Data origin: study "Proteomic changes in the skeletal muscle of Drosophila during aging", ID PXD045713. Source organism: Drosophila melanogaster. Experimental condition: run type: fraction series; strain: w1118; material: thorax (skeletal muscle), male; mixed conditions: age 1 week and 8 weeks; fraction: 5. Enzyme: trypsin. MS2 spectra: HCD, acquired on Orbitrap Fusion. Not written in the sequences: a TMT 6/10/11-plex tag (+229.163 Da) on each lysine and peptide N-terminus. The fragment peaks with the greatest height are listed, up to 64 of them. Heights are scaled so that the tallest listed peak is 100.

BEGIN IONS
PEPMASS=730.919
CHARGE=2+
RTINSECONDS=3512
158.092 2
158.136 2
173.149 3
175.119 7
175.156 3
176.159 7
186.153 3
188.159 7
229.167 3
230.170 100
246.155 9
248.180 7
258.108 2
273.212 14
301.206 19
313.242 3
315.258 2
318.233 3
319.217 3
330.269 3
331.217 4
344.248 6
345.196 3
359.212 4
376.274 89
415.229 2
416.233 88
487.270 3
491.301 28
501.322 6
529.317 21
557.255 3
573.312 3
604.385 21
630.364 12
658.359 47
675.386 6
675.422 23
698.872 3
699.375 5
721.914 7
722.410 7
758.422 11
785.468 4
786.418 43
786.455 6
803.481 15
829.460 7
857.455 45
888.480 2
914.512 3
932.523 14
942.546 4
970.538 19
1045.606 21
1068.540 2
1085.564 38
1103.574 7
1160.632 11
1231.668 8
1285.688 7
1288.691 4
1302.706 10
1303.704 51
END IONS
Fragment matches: 376.274 = y1 +K; 491.301 = y2 +D; 604.385 = y3 +I; 675.422 = y4 +A; 803.481 = y5 +Q; 932.523 = y6 +E; 1045.606 = y7 +L; 1160.632 = y8 +D; 301.206 = b1 +A; 416.233 = b2 +D; 529.317 = b3 +L; 658.359 = b4 +E; 786.418 = b5 +Q; 857.455 = b6 +A; 970.538 = b7 +I; 1085.564 = b8 +D; 785.468 = y5-H2O; 786.455 = y5-NH3; 914.512 = y6-H2O; 1068.540 = b8-NH3; 273.212 = a1; 501.322 = a3; 630.364 = a4; 758.422 = a5; 829.460 = a6; 942.546 = a7; 721.914 = prec-H2O++; 722.410 = prec-NH3++; 258.108 = internal EQ; 230.170 = cleaved tag
Assignment: ADLEQAIDK
Assignment confidence: firm, 99%
Runners-up: nothing close
Formula: C58[13C]8H111N13[15N]2O21 | Intensity explained: 79% | Cleavages seen: 8 of 8 | Source protein: Sulfhydryl oxidase (Qsox2, Q9VD61) | Location: 311-319 | Neutral mass: 1459.823 Da | Order not fixed by the main ion series: none